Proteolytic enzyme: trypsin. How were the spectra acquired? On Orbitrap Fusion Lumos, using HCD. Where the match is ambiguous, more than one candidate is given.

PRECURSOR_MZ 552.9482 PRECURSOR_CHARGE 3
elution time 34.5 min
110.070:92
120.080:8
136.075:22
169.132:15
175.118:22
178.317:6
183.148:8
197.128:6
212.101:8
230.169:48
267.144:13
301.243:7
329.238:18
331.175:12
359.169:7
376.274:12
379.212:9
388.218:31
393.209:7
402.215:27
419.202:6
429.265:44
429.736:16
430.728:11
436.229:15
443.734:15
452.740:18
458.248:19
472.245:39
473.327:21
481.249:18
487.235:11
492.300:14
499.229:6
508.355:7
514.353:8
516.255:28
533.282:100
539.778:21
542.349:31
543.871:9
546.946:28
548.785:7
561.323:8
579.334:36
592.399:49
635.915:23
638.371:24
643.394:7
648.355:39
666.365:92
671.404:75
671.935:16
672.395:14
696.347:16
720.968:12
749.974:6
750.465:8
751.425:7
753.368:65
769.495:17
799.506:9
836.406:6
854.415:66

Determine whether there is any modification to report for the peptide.
Yes: a TMT 6/10/11-plex tag on the N-terminus.

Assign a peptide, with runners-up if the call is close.
(tmt)-VYSSHTGYPGGFR (99%)

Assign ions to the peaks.
y(5)	533.282
imm H	110.070
b(4)	666.365
y(8)	854.415
y(7)	753.368
intact tag	230.169
b(4)-H2O	648.355
b(7)-H2O²⁺	472.245
b(3)	579.334
p-H2O³⁺	546.946
y(5)-NH3	516.255
b(5)²⁺	402.215
a(4)	638.371
imm Y	136.075
y(1)	175.118
b(7)²⁺	481.249
b(6)²⁺	452.740
b(1)	329.238
y(6)	696.347
b(6)-H2O²⁺	443.734
y(4)	436.229
b(2)	492.300
y(5)²⁺	267.144
y(9)-H2O²⁺	487.235
y(3)	379.212
b(3)-H2O	561.323
imm F	120.080
PGG internal	212.101
a(1)	301.243
b(5)-H2O²⁺	393.209
PGGF internal	359.169
y(4)-NH3	419.202
y(8)-H2O	836.406